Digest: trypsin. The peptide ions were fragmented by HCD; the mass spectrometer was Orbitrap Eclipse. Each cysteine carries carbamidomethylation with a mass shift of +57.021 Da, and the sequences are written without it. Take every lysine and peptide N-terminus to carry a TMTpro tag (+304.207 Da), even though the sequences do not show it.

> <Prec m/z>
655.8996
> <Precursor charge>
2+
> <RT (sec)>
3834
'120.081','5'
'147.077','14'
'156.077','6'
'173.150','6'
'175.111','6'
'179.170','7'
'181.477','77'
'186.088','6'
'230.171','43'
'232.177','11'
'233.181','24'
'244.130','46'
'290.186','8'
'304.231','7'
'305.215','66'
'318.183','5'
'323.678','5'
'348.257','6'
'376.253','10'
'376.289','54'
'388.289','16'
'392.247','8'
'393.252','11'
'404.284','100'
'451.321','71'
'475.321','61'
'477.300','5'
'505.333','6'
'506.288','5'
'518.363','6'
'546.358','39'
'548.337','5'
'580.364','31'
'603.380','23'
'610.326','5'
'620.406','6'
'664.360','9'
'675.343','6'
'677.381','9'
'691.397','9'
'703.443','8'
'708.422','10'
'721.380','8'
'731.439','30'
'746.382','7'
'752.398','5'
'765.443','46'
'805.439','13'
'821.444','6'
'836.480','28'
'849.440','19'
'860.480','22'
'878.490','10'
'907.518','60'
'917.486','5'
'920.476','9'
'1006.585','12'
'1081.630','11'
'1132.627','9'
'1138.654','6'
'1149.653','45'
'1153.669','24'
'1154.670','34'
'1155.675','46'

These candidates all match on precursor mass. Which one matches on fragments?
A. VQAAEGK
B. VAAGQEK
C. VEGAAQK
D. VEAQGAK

Answer: B
The counts of b and y ions that match are 6 for A, 12 for B, 4 for C and 4 for D.

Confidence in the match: very strong
Labelled peaks:
m/z 186.088: internal GQ
m/z 305.215: cleaved tag
m/z 376.289: a1
m/z 404.284: b1
m/z 451.321: y1
m/z 475.321: b2
m/z 518.363: a3
m/z 546.358: b3
m/z 580.364: y2
m/z 603.380: b4
m/z 691.397: y3-17
m/z 703.443: a5
m/z 708.422: y3
m/z 731.439: b5
m/z 765.443: y4
m/z 836.480: y5
m/z 860.480: b6
m/z 907.518: y6